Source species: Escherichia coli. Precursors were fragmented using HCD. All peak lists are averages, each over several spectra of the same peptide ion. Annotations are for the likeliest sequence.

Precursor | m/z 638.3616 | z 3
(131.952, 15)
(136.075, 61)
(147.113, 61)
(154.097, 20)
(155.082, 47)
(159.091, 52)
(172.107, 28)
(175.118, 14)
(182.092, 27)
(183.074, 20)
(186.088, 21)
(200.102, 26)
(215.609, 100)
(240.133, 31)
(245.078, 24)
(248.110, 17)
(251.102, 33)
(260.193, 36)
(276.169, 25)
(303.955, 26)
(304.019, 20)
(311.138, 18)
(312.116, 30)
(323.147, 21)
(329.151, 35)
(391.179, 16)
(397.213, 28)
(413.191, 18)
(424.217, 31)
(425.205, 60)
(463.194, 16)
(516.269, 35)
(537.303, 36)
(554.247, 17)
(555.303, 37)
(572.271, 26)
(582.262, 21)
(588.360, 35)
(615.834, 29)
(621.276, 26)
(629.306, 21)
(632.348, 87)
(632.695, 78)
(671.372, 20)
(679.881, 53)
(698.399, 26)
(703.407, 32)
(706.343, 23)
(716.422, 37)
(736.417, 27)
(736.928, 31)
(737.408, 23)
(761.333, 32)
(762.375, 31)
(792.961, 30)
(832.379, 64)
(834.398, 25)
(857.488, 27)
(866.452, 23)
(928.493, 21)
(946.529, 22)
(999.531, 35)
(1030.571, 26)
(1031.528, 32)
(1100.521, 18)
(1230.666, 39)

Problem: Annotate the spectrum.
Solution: [(147.113, "y1"), (260.193, "y2"), (588.360, "y5"), (716.422, "y6"), (1030.571, "y9"), (1230.666, "y11"), (615.834, "y11^2+"), (679.881, "y12^2+"), (736.417, "y13^2+"), (792.961, "y14^2+"), (857.488, "y15^2+"), (200.102, "b2"), (329.151, "b3"), (555.303, "b5"), (698.399, "y6-H2O"), (671.372, "y12-NH3^2+"), (182.092, "b2-H2O"), (183.074, "b2-NH3"), (311.138, "b3-H2O"), (312.116, "b3-NH3"), (424.217, "b4-H2O"), (425.205, "b4-NH3"), (537.303, "b5-H2O"), (737.408, "b7-NH3"), (866.452, "b8-NH3"), (762.375, "b14-NH3^2+"), (172.107, "a2"), (632.348, "prec-H2O^3+"), (632.695, "prec-NH3^3+"), (736.928, "y13^2+ 13C")]

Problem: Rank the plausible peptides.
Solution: QAEILKAEGEKQSQILK
Reliability: almost certain
Close rivals: none